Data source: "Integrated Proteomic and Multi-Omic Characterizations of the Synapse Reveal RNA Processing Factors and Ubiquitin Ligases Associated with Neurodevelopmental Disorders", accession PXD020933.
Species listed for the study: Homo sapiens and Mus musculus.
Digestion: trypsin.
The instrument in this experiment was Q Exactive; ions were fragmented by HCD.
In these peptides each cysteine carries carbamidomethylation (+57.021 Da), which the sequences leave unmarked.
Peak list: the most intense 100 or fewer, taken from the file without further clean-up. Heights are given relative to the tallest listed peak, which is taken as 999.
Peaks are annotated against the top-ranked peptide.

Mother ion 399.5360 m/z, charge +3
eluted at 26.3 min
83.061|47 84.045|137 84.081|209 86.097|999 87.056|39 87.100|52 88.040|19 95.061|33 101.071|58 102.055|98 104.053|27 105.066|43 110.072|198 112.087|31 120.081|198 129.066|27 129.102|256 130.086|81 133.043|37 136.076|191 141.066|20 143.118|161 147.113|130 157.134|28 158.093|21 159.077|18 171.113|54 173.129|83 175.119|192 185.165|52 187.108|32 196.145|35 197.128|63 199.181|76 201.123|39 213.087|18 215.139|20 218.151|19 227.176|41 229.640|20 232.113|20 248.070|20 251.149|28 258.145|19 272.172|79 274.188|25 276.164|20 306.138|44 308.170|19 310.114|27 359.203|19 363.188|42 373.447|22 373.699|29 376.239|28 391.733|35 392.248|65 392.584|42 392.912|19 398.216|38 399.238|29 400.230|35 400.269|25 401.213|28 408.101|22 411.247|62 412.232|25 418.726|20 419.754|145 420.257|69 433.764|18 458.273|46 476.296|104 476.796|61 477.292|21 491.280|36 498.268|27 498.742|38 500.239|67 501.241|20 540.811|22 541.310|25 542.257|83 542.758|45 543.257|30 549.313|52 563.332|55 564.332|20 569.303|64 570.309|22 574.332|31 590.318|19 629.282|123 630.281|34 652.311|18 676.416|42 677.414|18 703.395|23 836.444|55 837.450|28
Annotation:
mz,ion
175.119,y1
272.172,y2
563.332,y4
676.416,y5
836.444,y6
418.726,y6++
498.742,y7++
542.257,y8++
201.123,b2
158.093,y1-NH3
173.129,a2
408.101,internal SCC
84.081,imm K-NH3
86.097,imm L/I
112.087,imm R-NH3
133.043,imm C(cam)
136.076,imm Y
87.100,imm L/I isotope
542.758,y8++ isotope
543.257,y8++ 2nd isotope
564.332,y4 isotope
677.414,y5 isotope
837.450,y6 isotope
Leading candidate: LSCCLYKPR, high
Mods: only the fixed ones
Formula: C51H85N15O14S2
Error: +1.7 ppm
Backbone bonds with an ion: 7 of 8
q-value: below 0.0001
Observed mass: 1195.586 Da
Residues whose order the peaks leave open: Y6-K7